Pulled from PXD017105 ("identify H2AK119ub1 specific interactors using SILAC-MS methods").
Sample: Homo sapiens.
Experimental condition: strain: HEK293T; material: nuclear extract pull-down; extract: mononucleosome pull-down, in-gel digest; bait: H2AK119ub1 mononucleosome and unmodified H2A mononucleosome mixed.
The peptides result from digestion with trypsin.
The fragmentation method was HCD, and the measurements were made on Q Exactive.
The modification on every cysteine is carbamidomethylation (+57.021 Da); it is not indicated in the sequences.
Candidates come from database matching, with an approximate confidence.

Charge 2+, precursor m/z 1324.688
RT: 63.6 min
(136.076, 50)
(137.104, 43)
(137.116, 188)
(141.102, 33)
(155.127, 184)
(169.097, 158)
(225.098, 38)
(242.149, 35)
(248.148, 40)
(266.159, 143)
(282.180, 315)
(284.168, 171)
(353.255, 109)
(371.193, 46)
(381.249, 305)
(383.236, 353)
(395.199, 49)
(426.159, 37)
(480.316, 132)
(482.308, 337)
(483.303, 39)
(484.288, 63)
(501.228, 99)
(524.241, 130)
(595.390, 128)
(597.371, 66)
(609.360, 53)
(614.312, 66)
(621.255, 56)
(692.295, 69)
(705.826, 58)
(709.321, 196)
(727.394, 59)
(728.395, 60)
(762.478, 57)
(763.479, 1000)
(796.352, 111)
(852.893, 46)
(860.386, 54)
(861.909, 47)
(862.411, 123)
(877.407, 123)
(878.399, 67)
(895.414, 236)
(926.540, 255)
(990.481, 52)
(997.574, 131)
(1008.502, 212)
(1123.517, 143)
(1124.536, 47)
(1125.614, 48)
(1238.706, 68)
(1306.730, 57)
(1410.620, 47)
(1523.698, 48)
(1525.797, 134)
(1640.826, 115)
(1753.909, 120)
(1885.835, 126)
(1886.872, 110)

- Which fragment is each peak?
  {"155.127": "y1", "284.168": "y2", "383.236": "y3", "482.308": "y4", "595.390": "y5", "763.479": "y7", "926.540": "y8", "997.574": "y9", "1125.614": "y10", "1238.706": "y11", "1525.797": "y14", "1640.826": "y15", "1753.909": "y16", "266.159": "b2", "395.199": "b3", "524.241": "b4", "709.321": "b6", "796.352": "b7", "895.414": "b8", "1008.502": "b9", "1123.517": "b10", "1410.620": "b13", "705.826": "b13++", "1523.698": "b14", "861.909": "b16++", "137.116": "y1-H2O", "248.148": "b2-H2O", "621.255": "b5-NH3", "692.295": "b6-NH3", "877.407": "b8-H2O", "878.399": "b8-NH3", "990.481": "b9-H2O", "852.893": "b16-H2O++", "141.102": "PA-CO internal", "169.097": "PA internal", "242.149": "LQ internal", "282.180": "PAL internal", "371.193": "ELQ internal", "381.249": "PALV internal", "480.316": "PALVV internal", "609.360": "PALVVE internal", "136.076": "imm. Y"}

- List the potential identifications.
  K[+8.0142]EEENASVIDSAELQAYPALVVEK[+8.0142]
Match probability: 99%
Other candidates: none

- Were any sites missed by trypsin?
  Count: 0.

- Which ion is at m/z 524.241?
  For m/z 524.241, the assignment is b4: the first 4 residues (KEEE), charge 1+.

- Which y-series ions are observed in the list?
  y1, y2, y3, y4, y5, y7, y8, y9, y10, y11, y14, y15 and y16.

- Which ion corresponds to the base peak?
  That's y7 at m/z 763.479, in other words the last 7 residues (PALVVEK), charge 1+.